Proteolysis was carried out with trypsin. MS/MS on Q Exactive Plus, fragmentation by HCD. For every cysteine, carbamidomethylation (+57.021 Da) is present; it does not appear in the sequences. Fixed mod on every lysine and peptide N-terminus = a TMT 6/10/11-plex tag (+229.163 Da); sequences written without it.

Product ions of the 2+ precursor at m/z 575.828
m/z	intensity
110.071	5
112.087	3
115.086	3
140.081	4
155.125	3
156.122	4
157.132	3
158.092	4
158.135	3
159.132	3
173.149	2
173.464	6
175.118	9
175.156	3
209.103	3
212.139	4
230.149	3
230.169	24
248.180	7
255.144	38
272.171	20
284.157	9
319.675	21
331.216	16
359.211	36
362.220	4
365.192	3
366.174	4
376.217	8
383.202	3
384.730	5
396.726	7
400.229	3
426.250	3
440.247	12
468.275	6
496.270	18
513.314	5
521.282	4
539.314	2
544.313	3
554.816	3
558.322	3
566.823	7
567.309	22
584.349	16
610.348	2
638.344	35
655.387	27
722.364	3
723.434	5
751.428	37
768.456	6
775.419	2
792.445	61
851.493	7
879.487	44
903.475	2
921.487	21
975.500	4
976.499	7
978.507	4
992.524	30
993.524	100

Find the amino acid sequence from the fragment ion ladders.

The precursor has m/z 575.828 and charge 2+, which gives a neutral mass of 1149.641 Da.

In the y series, reading runs from the C-terminus and begins at water plus a proton (19.018):
y1 175.118: +156.100 = R
y2 272.171: +97.053 = P
y3 400.229: +128.058 = Q
y4 513.314: +113.085 = L/I
y5 584.349: +71.035 = A
y6 655.387: +71.038 = A
y7 792.445: +137.058 = H
MH+ minus the last y ion: 358.20 = E with the terminal +229.16

Series: b; read from: N-terminus; start: a proton (1.007):
b1 359.211: +358.204 = E with the terminal +229.16
b2 496.270: +137.059 = H
b3 567.309: +71.039 = A
b4 638.344: +71.035 = A
b5 751.428: +113.084 = L/I
b6 879.487: +128.059 = Q
Last b ion to whole peptide (MH+, less water): 253.15 = a gap consistent with P + R

Peptide: EHAALQPR | calculated mass: 1149.646 Da. Note that the steps do not separate L from I.

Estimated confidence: very high, 99%
Peak assignments: 175.118 y1 | 272.171 y2 | 400.229 y3 | 513.314 y4 | 584.349 y5 | 655.387 y6 | 792.445 y7 | 396.726 y7^2+ | 359.211 b1 | 496.270 b2 | 567.309 b3 | 638.344 b4 | 319.675 b4^2+ | 751.428 b5 | 376.217 b5^2+ | 879.487 b6 | 440.247 b6^2+ | 158.092 y1-NH3 | 255.144 y2-NH3 | 383.202 y3-NH3 | 775.419 y7-NH3 | 331.216 a1 | 468.275 a2 | 539.314 a3 | 610.348 a4 | 723.434 a5 | 851.493 a6 | 566.823 prec-H2O^2+ | 209.103 HA internal | 110.071 imm. H | 112.087 imm. R-NH3 | 230.169 intact tag